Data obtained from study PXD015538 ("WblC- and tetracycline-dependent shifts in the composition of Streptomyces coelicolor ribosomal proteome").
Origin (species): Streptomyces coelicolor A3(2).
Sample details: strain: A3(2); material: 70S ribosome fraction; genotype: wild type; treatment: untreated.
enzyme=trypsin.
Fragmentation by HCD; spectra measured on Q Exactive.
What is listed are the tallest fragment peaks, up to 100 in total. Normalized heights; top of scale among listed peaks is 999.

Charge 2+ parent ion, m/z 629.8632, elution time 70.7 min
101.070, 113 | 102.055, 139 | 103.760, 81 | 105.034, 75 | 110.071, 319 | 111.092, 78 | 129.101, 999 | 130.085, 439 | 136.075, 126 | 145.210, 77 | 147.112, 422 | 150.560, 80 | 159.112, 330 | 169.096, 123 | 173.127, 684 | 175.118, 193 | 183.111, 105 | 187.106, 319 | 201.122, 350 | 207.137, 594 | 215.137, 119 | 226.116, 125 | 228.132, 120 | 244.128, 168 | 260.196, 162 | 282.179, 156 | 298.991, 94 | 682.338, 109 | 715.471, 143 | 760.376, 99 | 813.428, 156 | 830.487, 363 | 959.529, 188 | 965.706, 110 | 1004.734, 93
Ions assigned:
ion	m/z
immonium E	102.055
y1-18	129.101
y1-17	130.085
y1	147.112
a2	159.112
b2-18	169.096
b2	187.106
y2	260.196
b3-18	282.179
y6	715.471
y7	830.487
y8	959.529
Best match: VSLEDLDKVLK [99%]
PTMs: none
Calculated mass: 1257.7180 Da
Error: -4.9 ppm
Share of listed intensity explained: 48%
Cleavages seen: 6 of 10
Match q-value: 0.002
Protein: Translation initiation factor IF-2 (infB, Q8CJQ8)
Position in protein: 815-825
Measured neutral mass: 1257.712 Da
Residues whose order the peaks leave open: V1-S2, L6-V9